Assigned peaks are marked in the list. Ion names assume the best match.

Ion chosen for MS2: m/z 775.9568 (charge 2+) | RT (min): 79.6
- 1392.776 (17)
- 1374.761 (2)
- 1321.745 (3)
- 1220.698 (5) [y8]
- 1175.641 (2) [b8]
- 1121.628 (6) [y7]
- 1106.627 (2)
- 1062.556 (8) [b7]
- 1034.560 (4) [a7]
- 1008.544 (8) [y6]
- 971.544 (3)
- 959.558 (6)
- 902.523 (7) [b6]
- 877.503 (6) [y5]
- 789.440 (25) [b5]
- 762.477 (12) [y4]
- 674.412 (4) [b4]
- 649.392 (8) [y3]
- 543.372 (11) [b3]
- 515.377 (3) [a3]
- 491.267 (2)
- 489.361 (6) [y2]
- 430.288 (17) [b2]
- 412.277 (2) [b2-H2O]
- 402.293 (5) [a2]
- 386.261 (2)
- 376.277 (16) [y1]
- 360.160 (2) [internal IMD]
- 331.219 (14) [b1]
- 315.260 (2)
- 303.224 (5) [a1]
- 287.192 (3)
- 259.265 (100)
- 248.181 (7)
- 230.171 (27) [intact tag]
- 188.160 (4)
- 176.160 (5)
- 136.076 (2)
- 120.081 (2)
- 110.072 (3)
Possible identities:
1. (tmt)-TVIMDLC(cam)IK(tmt): 99%
Mods: a TMT 6/10/11-plex tag on the N-terminus, carbamidomethylation on C7 and a TMT 6/10/11-plex tag on K9
Theoretical neutral mass: 1549.8978 Da
Cleavages seen: 8 of 8
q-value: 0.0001
Source protein: Uncharacterized protein YneT (yneT, Q45065)
Protein positions: 120-128
Species: Bacillus subtilis
Order not fixed by the main ion series: none

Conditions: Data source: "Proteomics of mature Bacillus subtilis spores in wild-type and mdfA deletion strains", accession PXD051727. Material from Bacillus subtilis PY79 was analysed. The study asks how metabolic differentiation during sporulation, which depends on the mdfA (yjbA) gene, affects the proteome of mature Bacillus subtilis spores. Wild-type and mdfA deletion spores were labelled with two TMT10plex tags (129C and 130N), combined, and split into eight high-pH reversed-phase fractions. Sample details: strain: PY79; material: mature spores; extract: high pH reversed-phase peptide fraction; fraction: 6. The peptides come from proteins digested with trypsin. Which instrument? Orbitrap Fusion.